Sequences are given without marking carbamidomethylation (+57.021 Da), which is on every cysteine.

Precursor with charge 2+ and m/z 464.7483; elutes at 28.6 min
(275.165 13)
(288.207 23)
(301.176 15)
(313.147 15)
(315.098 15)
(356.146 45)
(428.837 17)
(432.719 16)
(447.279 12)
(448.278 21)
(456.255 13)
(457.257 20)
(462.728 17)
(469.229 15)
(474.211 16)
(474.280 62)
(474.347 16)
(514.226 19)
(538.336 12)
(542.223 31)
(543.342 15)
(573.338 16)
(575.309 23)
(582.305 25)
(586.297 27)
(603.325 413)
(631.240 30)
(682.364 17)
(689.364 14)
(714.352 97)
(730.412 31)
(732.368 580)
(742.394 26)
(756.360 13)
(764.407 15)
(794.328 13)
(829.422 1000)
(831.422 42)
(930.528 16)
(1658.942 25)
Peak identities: 288.21 y(2) | 356.15 PEE internal | 457.26 y(3)-NH3 | 474.28 y(3) | 542.22 PEEW internal | 586.30 y(4)-NH3 | 603.33 y(4) | 714.35 y(5)-H2O | 732.37 y(5) | 829.42 y(6)
Putative peptide: VPEEWIR (prob. 0.99)
Modified residues: none; Monoisotopic mass: 927.4814 Da; Precursor mass error: +0.7 ppm; Matched intensity: 81%; Cleavages seen: 5 of 6; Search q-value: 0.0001; Protein's organism: Flavobacterium johnsoniae; Order not fixed by the main ion series: I6-R7

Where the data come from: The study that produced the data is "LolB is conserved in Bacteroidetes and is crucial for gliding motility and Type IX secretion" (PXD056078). Sample: Flavobacterium johnsoniae. Proteins were cut into peptides with trypsin. Instrument: timsTOF Pro.